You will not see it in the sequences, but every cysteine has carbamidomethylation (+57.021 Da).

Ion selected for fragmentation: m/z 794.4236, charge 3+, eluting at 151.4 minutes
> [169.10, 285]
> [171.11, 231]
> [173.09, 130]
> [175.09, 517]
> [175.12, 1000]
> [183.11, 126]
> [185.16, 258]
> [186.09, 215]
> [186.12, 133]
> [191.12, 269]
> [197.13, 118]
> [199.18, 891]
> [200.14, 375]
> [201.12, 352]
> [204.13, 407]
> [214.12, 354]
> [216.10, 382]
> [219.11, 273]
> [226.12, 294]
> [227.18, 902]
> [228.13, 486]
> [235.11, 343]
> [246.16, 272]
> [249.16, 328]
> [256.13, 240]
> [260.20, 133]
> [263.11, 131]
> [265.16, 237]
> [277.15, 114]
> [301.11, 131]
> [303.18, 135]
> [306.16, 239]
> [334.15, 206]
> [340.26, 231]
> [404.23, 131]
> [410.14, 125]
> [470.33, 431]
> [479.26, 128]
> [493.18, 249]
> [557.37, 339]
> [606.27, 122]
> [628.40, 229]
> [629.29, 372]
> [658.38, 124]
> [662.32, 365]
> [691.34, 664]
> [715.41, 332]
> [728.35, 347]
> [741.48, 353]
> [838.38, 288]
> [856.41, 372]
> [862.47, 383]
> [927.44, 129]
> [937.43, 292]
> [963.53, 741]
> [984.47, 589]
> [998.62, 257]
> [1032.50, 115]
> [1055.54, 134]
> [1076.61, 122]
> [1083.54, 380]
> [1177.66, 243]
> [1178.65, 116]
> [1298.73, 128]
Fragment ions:
214.12 → int GVG
228.13 → int AGV
256.13 → int ASP
260.20 → y2
301.11 → int GQD
470.33 → y4
557.37 → y5
628.40 → y6
629.29 → b5
728.35 → b6
741.48 → y7
856.41 → b7
927.44 → b8
984.47 → b9
998.62 → y10
1055.54 → a10
1083.54 → b10
1298.73 → y13
Assignment: RVEDEVQAGVGQDGSLLASPLLK (near certain)
Error: -4.5 ppm; Intensity explained: 28%; Protein: SLC35A4 upstream open reading frame protein (LOC100220927, A0A674H5S4); Organism: Taeniopygia guttata; Measured neutral mass: 2380.249 Da; Stretches of unproven order: R1-E5, G11-D13, G14-L16, P20-L21, L22-K23

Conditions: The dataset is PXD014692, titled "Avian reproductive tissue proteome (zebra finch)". The sample is from Taeniopygia guttata. Experimental condition: run type: fraction series; extract: RIPA buffer protein extract, SDS-PAGE in-gel tryptic digest. Peptides were produced with trypsin as the protease. Fragmentation by HCD; spectra measured on Q Exactive.